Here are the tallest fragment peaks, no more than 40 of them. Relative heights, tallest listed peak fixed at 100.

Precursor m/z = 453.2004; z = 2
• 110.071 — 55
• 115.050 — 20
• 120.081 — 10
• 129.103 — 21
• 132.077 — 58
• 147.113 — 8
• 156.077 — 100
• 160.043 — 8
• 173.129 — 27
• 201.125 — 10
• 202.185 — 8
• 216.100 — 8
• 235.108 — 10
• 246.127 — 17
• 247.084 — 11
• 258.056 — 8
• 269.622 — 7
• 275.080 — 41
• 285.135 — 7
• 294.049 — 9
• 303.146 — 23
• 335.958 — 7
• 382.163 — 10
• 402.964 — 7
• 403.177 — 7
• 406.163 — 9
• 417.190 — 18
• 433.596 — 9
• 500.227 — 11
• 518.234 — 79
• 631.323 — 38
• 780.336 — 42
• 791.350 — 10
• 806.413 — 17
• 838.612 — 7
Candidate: NC(+57.02)LTNFH - 99%
Mods: carbamidomethylation on C2 | Molecular formula: C38H56N12O12S | Precursor mass error: +0.1 ppm | Backbone bonds with an ion: 6 of 6 | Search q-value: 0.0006 | Species: Homo sapiens | Measured neutral mass: 904.386 Da
Explained peaks:
- 156.077: y1+
- 303.146: y2+
- 417.190: y3+
- 518.234: y4+
- 631.323: y5+
- 791.350: y6+
- 275.080: b2+
- 285.135: y2-H2O+
- 500.227: y4-H2O+
- 258.056: b2-NH3+
- 247.084: a2+
- 216.100: int TN
- 110.071: imm. H
- 120.081: imm. F

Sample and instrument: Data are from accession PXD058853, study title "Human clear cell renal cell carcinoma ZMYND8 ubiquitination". Sampled organism(s): Homo sapiens. For digestion, trypsin was used. The instrument in this experiment was LTQ Orbitrap Elite. Multiply charged fragments may be listed at their singly charged m/z, since the data were charge-deconvoluted.